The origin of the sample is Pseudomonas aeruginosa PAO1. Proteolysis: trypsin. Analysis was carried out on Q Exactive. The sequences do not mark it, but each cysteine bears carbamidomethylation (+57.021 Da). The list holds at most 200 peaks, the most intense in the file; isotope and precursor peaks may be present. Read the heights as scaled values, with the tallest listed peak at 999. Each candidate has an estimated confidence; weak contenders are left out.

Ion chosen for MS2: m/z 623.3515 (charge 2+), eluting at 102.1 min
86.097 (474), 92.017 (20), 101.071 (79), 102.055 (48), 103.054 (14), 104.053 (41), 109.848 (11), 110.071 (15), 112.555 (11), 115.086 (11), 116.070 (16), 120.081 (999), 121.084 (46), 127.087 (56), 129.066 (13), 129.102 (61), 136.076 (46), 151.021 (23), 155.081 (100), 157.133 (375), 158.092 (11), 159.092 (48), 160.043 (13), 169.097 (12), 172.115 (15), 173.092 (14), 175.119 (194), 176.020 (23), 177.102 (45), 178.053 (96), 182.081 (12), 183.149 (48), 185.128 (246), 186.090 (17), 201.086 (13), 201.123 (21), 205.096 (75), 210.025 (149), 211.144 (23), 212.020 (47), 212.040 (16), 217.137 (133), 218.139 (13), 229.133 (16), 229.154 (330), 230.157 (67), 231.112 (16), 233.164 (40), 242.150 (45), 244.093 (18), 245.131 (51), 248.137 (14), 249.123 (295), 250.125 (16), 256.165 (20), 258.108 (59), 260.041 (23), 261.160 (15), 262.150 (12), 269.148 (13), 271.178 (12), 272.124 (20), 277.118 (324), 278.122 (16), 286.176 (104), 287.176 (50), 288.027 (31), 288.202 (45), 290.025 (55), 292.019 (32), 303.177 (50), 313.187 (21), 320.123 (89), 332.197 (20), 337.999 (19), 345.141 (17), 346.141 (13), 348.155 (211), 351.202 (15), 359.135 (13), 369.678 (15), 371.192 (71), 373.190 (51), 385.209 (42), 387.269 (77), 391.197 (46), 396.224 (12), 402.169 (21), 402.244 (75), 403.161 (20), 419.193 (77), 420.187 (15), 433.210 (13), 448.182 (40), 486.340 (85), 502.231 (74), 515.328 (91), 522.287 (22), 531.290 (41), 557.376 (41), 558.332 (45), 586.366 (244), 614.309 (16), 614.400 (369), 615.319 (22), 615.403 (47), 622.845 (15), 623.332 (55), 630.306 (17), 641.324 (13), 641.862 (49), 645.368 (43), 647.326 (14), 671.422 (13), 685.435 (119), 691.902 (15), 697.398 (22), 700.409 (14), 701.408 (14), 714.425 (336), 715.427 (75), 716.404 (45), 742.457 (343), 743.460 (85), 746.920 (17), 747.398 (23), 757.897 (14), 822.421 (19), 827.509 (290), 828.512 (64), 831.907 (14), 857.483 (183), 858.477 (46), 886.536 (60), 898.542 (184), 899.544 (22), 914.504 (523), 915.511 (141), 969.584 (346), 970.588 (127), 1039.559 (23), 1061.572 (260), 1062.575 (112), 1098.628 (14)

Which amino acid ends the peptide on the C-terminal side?
Arginine, R.

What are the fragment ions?
175.119 = y(1), 288.202 = y(2), 387.269 = y(3), 486.340 = y(4), 557.376 = y(5), 614.400 = y(6), 685.435 = y(7), 742.457 = y(8), 857.483 = y(9), 914.504 = y(10), 1061.572 = y(11), 531.290 = y(11)++, 185.128 = b(2), 332.197 = b(3), 158.092 = y(1)-NH3, 271.178 = y(2)-NH3, 522.287 = y(11)-H2O++, 157.133 = a(2), 101.071 = int(GA-CO), 129.066 = int(GA), 177.102 = int(FG-CO), 205.096 = int(FG), 233.164 = int(LF-CO), 244.093 = int(DGA), 261.160 = int(LF), 320.123 = int(FGD), 433.210 = int(LFGD), 86.097 = immonium L/I, 120.081 = immonium F, 121.084 = immonium F 13C, 615.403 = y(6) 13C, 743.460 = y(8) 13C, 915.511 = y(10) 13C, 1062.575 = y(11) 13C

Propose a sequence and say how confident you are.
{"ALFGDGAGAVVLR": 0.99}
Probably co-isolated: FEAALQALVQR, charge 2, m/z 623.35; its peaks: 277.118 = b(2), 303.177 = y(2), 348.155 = b(3), 402.244 = y(3), 419.193 = b(4), 515.328 = y(4), 586.366 = y(5), 714.425 = y(6), 827.509 = y(7), 898.542 = y(8), 969.584 = y(9), 1098.628 = y(10)